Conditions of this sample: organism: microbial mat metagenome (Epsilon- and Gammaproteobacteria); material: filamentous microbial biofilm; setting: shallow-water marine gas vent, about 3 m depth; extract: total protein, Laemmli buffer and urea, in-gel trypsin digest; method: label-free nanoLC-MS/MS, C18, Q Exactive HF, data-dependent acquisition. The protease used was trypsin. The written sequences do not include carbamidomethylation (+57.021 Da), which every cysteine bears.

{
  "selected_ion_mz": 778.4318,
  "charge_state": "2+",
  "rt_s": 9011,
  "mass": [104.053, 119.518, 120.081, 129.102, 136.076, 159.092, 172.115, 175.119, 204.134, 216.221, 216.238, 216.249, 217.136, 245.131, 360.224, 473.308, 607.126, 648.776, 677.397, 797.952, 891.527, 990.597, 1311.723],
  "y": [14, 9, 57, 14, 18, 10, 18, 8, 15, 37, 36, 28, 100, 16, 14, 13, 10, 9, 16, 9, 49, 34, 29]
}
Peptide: MISSFVITGFLGVGK [99%]
Elemental formula: C73H118N16O19S
Monoisotopic mass: 1554.8480 Da
Precursor error: +0.7 ppm
Bond coverage: 7 of 14
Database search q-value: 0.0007
Residues whose order the peaks leave open: M1-I2, S3-F5, I7-T8, G9-F10, G12-V13, G14-K15
Interpreted peaks:
* 104.053 = immonium M
* 120.081 = immonium F
* 129.102 = y1-H2O
* 204.134 = y2
* 217.136 = a2
* 245.131 = b2
* 360.224 = y4
* 473.308 = y5
* 677.397 = y7
* 891.527 = y9
* 990.597 = y10
* 1311.723 = y13